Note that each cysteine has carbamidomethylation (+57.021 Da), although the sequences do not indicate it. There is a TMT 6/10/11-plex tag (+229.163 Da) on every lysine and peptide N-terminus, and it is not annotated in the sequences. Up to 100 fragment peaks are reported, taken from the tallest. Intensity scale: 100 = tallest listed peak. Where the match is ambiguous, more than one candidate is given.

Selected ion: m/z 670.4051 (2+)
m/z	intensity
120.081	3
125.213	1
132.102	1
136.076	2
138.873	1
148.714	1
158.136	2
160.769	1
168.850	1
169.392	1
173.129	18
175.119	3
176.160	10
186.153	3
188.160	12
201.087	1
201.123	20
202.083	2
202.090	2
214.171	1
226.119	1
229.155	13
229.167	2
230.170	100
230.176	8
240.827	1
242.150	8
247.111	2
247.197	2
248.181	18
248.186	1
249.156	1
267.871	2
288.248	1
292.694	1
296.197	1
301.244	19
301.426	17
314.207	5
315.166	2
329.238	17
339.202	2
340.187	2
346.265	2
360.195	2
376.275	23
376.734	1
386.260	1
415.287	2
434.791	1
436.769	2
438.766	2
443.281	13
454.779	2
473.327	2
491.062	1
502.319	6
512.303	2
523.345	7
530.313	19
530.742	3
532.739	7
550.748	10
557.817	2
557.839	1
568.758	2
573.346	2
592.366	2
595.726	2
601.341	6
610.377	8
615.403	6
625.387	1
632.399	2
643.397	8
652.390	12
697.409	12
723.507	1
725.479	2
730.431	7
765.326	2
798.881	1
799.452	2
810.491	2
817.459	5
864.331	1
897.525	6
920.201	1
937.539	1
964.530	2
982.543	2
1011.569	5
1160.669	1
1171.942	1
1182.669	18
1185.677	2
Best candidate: VNSLSSFK
Chance of being right: 99%
Molecular formula: C55[13C]8H104N12[15N]2O17
Precursor error: +3.2 ppm
Explained intensity: 50%
Cleavages seen: 7 of 7
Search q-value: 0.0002
Source protein: Collagen alpha-2(VI) chain (Col6a2, Q02788)
Location: 696-703
Organism: Mus musculus
Precursor neutral mass: 1338.796 Da
Residues whose order the peaks leave open: none
Ions assigned: imm F 120.081 | whole tag 230.170 | a1 301.244 | internal NSL 315.166 | b1 329.238 | y1 376.275 | a2 415.287 | b2 443.281 | a3 502.319 | b3-H2O 512.303 | y2 523.345 | b3 530.313 | y3-H2O 592.366 | y3 610.377 | a4 615.403 | b4-H2O 625.387 | b4 643.397 | y4 697.409 | b5 730.431 | b6-H2O 799.452 | y5 810.491 | b6 817.459 | y6 897.525 | b7 964.530 | y7 1011.569

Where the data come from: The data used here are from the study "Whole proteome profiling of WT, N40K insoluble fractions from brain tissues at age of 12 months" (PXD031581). The biological source of the sample is Mus musculus. For digestion, trypsin was used. The fragmentation method was HCD, and the measurements were made on Q Exactive HF.